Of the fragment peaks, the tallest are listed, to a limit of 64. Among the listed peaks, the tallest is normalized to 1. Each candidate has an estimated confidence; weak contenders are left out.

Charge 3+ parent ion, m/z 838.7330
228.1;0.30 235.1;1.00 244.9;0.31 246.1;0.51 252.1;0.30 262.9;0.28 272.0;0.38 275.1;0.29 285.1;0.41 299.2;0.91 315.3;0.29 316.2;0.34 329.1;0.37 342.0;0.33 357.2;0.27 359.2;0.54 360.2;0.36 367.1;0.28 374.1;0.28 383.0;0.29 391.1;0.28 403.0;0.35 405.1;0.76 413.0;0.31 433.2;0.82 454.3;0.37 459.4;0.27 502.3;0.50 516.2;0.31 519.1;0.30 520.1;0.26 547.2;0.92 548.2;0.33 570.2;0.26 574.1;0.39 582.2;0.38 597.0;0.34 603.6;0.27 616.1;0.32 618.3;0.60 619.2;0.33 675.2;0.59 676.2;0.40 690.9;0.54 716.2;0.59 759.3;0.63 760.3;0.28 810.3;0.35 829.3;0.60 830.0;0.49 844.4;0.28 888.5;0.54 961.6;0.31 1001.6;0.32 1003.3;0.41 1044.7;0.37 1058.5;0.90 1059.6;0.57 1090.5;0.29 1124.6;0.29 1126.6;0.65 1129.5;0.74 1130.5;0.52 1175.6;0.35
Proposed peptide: YVNGLESSAEDMSSSLFDAHVKK, probability 90%
Elemental formula: C108H168N28O39S
Precursor mass error: +1.1 ppm
Bonds covered: 8 of 22
Residues the ladder does not order: Y1-V2, N3-L5, E6-D11, M12-S14, S15-L16, F17-D18, A19-H20
Fragment assignments:
228.1;0.30(?) 235.1;1.00(a2) 244.9;0.31(?) 246.1;0.51(?) 252.1;0.30(?) 262.9;0.28(b2) 272.0;0.38(?) 275.1;0.29(y2) 285.1;0.41(?) 299.2;0.91(?) 315.3;0.29(?) 316.2;0.34(?) 329.1;0.37(?) 342.0;0.33(?) 357.2;0.27(y3-NH3) 359.2;0.54(?) 360.2;0.36(?) 367.1;0.28(?) 374.1;0.28(y3) 383.0;0.29(?) 391.1;0.28(?) 403.0;0.35(?) 405.1;0.76(?) 413.0;0.31(?) 433.2;0.82(?) 454.3;0.37(?) 459.4;0.27(?) 502.3;0.50(?) 516.2;0.31(?) 519.1;0.30(?) 520.1;0.26(?) 547.2;0.92(b5) 548.2;0.33(b5 M+1) 570.2;0.26(?) 574.1;0.39(?) 582.2;0.38(y5) 597.0;0.34(?) 603.6;0.27(?) 616.1;0.32(?) 618.3;0.60(?) 619.2;0.33(?) 675.2;0.59(y12^2) 676.2;0.40(?) 690.9;0.54(?) 716.2;0.59(?) 759.3;0.63(?) 760.3;0.28(?) 810.3;0.35(?) 829.3;0.60(?) 830.0;0.49(?) 844.4;0.28(y7) 888.5;0.54(?) 961.6;0.31(?) 1001.6;0.32(?) 1003.3;0.41(?) 1044.7;0.37(y9) 1058.5;0.90(?) 1059.6;0.57(?) 1090.5;0.29(?) 1124.6;0.29(?) 1126.6;0.65(y21^2) 1129.5;0.74(?) 1130.5;0.52(?) 1175.6;0.35(?)

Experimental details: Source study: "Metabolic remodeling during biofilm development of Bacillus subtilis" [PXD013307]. Sample origin: Bacillus subtilis subsp. subtilis NCIB 3610 = ATCC 6051 = DSM 10. Sample conditions: strain: NCIB 3610; material: pellicle biofilm cells; time: 28 h. Digested with trypsin. MS/MS fragmentation: HCD. Fragments were measured at unit resolution, so match them within 0.5 m/z.